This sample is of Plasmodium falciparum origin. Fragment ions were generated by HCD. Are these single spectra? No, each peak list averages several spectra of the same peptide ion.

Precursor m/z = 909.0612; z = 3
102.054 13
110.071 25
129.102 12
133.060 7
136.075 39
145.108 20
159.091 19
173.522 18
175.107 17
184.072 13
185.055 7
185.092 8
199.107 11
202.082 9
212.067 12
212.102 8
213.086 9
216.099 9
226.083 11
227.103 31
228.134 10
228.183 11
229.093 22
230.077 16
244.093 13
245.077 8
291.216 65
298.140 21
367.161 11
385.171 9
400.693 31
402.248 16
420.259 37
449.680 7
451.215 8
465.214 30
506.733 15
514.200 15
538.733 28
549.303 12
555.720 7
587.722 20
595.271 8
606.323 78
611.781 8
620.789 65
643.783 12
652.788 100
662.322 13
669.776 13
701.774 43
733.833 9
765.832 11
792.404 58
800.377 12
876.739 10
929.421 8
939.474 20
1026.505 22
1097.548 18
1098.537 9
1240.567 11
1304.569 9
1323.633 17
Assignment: [iTRAQ4plex]-S[Phospho]NSRNDEM[Oxidation]LDPEASFWGEEK[iTRAQ4plex], probability 0.70; or [iTRAQ4plex]-SNS[Phospho]RNDEM[Oxidation]LDPEASFWGEEK[iTRAQ4plex], probability 0.25
Labelled peaks, taking the likeliest candidate: imm(E) 102.054, whole tag 145.108, imm(W) 159.091, int(NS-H2O) 184.072, int(DP-CO) 185.092, int(PE-CO) 199.107, int(NS) 202.082, int(DP) 213.086, int(PE) 227.103, int(ND) 230.077, int(DE) 245.077, y1 291.216, int(PEA) 298.140, int(PEAS) 385.171, b6-H3PO4^2 400.693, y2-H2O 402.248, y2 420.259, b6^2 449.680, b7-H3PO4^2 465.214, b7^2 514.200, b8-H3PO4^2 538.733, y3 549.303, b8^2 587.722, b9-H3PO4^2 595.271, y4 606.323, b10-H3PO4^2 652.788, y10^2 662.322, b10^2 701.774, b12-H3PO4^2 765.832, y5 792.404, b6-H3PO4 800.377, b7-H3PO4 929.421, y6 939.474, y7 1026.505, y8 1097.548, y8 M+1 1098.537, b10-H3PO4 1304.569, y10 1323.633